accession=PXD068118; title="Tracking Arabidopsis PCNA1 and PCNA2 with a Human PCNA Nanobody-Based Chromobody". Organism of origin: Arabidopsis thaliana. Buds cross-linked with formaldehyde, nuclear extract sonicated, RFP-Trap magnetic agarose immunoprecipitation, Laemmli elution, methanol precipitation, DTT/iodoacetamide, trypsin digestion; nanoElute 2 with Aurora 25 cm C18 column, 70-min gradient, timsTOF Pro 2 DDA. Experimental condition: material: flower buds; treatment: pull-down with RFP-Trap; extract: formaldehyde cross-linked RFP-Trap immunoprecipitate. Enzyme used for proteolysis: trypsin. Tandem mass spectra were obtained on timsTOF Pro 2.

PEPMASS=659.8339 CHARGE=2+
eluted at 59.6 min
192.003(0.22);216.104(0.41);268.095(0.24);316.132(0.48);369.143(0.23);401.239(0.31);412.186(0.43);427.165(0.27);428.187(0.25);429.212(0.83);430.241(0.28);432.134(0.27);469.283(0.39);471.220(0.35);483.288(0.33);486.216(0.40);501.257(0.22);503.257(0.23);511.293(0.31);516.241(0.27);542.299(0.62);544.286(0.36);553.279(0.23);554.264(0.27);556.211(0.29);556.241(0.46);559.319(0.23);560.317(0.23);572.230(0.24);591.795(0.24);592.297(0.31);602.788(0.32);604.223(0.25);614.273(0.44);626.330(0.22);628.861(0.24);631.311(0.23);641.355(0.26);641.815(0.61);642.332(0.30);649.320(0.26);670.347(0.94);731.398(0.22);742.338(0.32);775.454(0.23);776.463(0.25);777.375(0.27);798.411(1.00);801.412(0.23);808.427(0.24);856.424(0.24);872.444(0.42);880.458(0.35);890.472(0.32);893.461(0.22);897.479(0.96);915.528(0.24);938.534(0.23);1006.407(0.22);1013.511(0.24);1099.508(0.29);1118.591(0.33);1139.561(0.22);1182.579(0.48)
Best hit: WELLQQVNTST
Posterior probability: 99%
Chemical formula: C58H91N15O20
Theoretical neutral mass: 1317.6565 Da
Mass error: -2.5 ppm
Share of listed intensity explained: 33%
Backbone bonds with an ion: 6 of 10
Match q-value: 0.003
Order not shown by the fragments: W1-E2, N8-T11
Interpreted peaks: {"316.132": "b2", "429.212": "b3", "542.299": "b4", "631.311": "y6-H2O", "649.320": "y6", "670.347": "b5", "777.375": "y7", "798.411": "b6", "872.444": "y8-H2O", "880.458": "b7-NH3", "890.472": "y8", "897.479": "b7", "1182.579": "b10-NH3"}